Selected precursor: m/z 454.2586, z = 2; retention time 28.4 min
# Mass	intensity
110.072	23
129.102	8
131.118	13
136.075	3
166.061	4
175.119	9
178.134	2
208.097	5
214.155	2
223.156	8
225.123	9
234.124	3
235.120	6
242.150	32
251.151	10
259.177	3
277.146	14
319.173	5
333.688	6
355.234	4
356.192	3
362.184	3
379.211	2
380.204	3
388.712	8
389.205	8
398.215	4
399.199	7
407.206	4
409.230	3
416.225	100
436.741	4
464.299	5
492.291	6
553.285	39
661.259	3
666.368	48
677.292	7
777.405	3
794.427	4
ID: LQLHPSGR 0.99
PTMs: none | Molecular formula: C39H66N14O11 | Calculated mass: 906.5035 Da | Precursor error: -1.0 ppm | Explained intensity: 83% | Neutral mass: 906.503 Da
Annotated peaks: y4 at 416.225, y6 at 666.368, y5 at 553.285, b2 at 242.150, imm(H) at 110.072, y5++ at 277.146, int LH at 251.151, b2-NH3 at 225.123, y1 at 175.119, y7-NH3++ at 389.205, int LH-CO at 223.156, y7-H2O++ at 388.712, y4-NH3 at 399.199, y6++ at 333.688, b4 at 492.291, int HP at 235.120, a4 at 464.299, y3 at 319.173, y7 at 794.427, b3 at 355.234, y4-H2O at 398.215, y7-NH3 at 777.405, int QLH at 379.211, a2 at 214.155

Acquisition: The specimen is from Homo sapiens. The fragmentation method was HCD.